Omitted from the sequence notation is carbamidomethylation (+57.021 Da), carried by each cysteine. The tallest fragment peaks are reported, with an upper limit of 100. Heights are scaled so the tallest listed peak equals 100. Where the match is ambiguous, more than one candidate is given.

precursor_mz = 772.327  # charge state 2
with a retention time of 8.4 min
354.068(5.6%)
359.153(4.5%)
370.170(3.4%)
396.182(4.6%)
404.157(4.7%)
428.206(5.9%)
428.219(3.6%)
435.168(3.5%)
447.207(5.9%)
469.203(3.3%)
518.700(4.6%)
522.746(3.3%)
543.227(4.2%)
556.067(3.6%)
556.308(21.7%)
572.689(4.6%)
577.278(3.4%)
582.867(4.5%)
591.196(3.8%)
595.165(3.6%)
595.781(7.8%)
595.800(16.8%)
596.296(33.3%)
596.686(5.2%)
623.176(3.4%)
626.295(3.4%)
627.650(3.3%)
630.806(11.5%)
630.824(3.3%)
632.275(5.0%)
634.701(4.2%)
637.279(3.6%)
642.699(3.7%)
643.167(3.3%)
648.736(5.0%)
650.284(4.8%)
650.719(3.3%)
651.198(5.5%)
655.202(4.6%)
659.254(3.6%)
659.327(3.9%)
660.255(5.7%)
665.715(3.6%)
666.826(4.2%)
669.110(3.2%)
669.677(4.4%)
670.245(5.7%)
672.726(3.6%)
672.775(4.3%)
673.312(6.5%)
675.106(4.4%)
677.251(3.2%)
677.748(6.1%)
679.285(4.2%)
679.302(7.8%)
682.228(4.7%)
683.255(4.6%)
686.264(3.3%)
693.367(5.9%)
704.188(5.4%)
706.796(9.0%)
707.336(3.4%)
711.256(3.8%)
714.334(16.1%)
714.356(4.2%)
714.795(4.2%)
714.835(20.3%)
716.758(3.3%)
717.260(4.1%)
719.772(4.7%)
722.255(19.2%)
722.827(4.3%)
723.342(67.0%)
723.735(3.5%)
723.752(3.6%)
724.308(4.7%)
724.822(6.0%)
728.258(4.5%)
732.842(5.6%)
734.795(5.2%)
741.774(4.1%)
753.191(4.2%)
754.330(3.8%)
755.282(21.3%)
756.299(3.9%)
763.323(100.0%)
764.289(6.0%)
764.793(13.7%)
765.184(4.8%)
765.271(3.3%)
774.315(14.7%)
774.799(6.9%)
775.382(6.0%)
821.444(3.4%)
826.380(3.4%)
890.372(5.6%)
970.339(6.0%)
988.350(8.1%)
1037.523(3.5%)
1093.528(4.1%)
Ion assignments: y5 556.31 | y6 +H 693.37 | y10 1093.53 | y11^2 +P 595.80 | y12^2 +S(+79.97) 679.30 | b3 +EGS(+79.97) 354.07 | b6 +PGS 595.17 | b9 +QQH 988.35 | b9-H3PO4 890.37 | b9-H2O 970.34 | b13-H3PO4^2 650.28 | precursor-H3PO4^2 723.34 | precursor-H2O^2 763.32 | int. PGSQ 370.17
Ranked matches:
  EGS(+79.97)PGSQQHPPSQK (confidence 99%)
Formula: C60H95N20O26P | Share of listed intensity explained: 35% | Cleavages seen: 6 of 13 | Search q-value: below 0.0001 | Organism: Homo sapiens | Order taken from the database: E1-G2, G5-S6, P10-K14

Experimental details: Biological source: Homo sapiens. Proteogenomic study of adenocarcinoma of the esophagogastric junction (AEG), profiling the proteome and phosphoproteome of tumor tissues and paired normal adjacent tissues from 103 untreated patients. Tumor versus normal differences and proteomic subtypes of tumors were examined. Digestion enzyme: trypsin. The data come from autoflex.